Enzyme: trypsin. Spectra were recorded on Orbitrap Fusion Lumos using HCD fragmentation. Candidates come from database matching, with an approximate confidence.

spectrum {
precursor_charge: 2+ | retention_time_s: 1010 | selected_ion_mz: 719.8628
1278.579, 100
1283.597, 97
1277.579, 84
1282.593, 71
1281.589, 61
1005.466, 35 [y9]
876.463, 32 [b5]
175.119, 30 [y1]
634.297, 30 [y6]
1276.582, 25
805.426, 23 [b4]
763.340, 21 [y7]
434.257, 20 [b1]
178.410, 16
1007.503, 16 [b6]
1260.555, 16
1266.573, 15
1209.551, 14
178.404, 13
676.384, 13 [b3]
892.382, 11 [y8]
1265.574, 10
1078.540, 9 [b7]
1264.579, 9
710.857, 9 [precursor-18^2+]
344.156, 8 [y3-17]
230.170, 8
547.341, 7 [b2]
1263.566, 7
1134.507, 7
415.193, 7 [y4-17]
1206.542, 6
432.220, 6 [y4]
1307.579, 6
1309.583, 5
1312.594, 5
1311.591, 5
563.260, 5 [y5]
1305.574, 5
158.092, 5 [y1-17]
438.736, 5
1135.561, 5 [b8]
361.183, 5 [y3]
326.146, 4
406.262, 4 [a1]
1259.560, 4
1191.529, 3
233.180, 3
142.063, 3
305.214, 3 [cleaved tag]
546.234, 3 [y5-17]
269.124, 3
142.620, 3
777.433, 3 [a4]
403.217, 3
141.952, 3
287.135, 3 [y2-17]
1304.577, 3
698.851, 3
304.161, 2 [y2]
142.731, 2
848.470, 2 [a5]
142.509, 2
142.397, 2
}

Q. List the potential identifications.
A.
* (tmtpro)-ELEEAMAGER, confident

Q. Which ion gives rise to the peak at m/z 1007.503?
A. m/z 1007.503 is assigned as b6, that is, the first 6 residues (ELEEAM), charge 1+.